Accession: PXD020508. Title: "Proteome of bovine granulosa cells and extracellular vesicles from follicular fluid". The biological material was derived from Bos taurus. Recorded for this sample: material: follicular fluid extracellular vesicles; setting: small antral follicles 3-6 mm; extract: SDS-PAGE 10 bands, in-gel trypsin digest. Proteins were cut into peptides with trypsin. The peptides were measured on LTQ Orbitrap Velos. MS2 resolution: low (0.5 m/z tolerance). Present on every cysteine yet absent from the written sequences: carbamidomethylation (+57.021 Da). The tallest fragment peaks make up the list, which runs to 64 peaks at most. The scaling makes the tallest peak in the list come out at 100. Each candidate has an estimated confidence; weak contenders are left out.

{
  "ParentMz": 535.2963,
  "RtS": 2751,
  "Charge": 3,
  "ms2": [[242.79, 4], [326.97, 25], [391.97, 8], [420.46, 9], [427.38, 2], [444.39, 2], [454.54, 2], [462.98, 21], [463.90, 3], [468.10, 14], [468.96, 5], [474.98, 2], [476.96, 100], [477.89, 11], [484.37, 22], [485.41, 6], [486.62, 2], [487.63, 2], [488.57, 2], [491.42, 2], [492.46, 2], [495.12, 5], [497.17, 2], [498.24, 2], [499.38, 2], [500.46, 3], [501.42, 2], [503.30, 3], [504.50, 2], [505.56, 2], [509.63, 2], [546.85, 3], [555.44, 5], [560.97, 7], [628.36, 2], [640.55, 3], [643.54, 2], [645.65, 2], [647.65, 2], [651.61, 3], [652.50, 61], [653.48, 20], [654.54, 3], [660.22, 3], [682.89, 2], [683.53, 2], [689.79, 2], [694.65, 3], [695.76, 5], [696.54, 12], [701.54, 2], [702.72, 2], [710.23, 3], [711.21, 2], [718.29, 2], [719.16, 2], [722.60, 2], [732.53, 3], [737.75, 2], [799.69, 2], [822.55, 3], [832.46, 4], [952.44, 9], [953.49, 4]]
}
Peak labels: 484.37 (y4), 555.44 (y5 +A), 652.50 (y6 +P), 326.97 (y6^2+), 822.55 (y8 +GL), 651.61 (y12^2+), 722.60 (y13^2+ +K(+14.02)), 420.46 (b7^2+), 952.44 (b8 +L), 476.96 (b8^2+), 560.97 (b10^2+ +PA), 485.41 (y4 iso1), 953.49 (b8 iso1)
Top candidate: CK(+14.02)VHNEGLPAPIVR [70%]; else CKVHNE(+14.02)GLPAPIVR [15%]
Protein: Ig-like domain-containing protein (A0A3Q1M3L6) | Residues: 227-240 | Observed mass: 1602.867 Da